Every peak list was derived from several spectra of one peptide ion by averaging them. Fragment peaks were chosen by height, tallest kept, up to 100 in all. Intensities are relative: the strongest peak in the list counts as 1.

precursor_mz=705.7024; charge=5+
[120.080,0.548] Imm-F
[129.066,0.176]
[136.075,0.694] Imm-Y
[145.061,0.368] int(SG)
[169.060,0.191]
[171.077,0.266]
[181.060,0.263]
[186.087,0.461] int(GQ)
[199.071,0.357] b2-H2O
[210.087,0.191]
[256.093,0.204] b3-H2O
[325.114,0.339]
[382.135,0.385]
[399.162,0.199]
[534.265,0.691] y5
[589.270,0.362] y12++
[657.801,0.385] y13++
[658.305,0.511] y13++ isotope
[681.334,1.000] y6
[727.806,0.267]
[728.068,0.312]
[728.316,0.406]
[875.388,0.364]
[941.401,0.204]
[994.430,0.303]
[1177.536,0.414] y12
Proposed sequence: ESGSGQASGFGQHESGSGQGYSQHGSASGHFSSQGR (0.60)

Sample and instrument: The sample material stems from Homo sapiens. These are HCD spectra.